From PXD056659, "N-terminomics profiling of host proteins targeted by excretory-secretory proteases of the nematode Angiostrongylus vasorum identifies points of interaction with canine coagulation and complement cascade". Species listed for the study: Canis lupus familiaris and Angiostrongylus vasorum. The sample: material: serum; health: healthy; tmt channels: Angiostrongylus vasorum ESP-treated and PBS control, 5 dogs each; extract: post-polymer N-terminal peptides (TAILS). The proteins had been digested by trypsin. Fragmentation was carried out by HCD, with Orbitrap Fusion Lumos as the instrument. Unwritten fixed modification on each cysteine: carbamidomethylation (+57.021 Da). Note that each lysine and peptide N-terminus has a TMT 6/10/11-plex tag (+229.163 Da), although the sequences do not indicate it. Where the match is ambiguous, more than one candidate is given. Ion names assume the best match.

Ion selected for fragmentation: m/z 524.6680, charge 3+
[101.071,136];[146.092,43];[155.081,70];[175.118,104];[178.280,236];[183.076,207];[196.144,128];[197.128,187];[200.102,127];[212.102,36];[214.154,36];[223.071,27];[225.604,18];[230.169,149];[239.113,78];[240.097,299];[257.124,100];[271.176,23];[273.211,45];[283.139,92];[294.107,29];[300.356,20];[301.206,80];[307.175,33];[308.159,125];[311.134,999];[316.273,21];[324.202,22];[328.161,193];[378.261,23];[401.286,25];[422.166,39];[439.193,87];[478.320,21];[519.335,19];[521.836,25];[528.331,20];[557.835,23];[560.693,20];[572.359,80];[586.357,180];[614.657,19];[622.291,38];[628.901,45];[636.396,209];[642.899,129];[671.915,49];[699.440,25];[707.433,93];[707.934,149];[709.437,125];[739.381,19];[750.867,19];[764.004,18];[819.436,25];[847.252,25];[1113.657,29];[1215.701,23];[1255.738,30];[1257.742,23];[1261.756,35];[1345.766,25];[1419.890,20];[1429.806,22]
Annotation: 175.12 = y1 +R, 401.29 = y3 +LL, 636.40 = y9(2+), 301.21 = b1 +A, 378.26 = b3(2+) +PK, 478.32 = b5(2+) +VT, 521.84 = b6(2+) +S, 586.36 = b7(2+) +E, 642.90 = b8(2+) +L, 699.44 = b9(2+) +L, 271.18 = y2-NH3, 273.21 = a1, 230.17 = cleaved tag
Possible sequences:
- APKVTSELLR | confident
PTMs: only the fixed ones | Error: +0.6 ppm | Cleavages seen: 7 of 9 | Order not shown by the fragments: P2-K3, V4-T5